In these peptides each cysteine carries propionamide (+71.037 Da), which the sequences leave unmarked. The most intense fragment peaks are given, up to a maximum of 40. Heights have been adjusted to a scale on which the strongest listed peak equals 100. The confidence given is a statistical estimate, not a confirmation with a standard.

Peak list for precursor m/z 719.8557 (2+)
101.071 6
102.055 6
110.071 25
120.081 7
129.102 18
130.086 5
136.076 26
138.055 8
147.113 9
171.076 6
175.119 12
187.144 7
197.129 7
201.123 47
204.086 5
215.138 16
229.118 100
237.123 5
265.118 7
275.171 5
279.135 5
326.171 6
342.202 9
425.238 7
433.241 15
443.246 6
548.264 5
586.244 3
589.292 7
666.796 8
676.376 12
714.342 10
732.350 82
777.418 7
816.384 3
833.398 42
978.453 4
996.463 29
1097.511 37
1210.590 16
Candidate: VEITYTPSDGTQK
Estimated confidence: 0.99
Modified residues: none; Cleavages seen: 9 of 12; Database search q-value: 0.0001; Organism: Homo sapiens
What each peak is:
| m/z | ion |
|---|---|
| 101.071 | imm(Q) |
| 102.055 | imm(E) |
| 129.102 | y1-18 |
| 130.086 | y1-17 |
| 136.076 | imm(Y) |
| 147.113 | y1 |
| 187.144 | internal IT-28 |
| 197.129 | internal IT-18 |
| 201.123 | a2 |
| 215.138 | internal IT |
| 229.118 | b2 |
| 237.123 | internal TY-28 |
| 265.118 | internal TY |
| 275.171 | y2 |
| 342.202 | b3 |
| 425.238 | b4-18 |
| 433.241 | y4 |
| 443.246 | b4 |
| 548.264 | y5 |
| 586.244 | internal PSDGTQ |
| 714.342 | y7-18 |
| 732.350 | y7 |
| 833.398 | y8 |
| 978.453 | y9-18 |
| 996.463 | y9 |
| 1097.511 | y10 |
| 1210.590 | y11 |

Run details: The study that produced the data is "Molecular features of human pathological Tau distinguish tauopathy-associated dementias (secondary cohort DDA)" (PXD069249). The analysed material came from Homo sapiens. Brain homogenised, sarkosyl-insoluble fraction isolated, FASP digestion with trypsin, C18 desalting; nanoLC (120 min gradient, C18) on Q Exactive, label-free DDA with HCD. Sample details: material: brain tissue, Brodmann area 39; extract: sarkosyl-insoluble fraction; clinical group: progressive supranuclear palsy. Digestion protease: trypsin. Data were collected with HCD fragmentation on Q Exactive HF.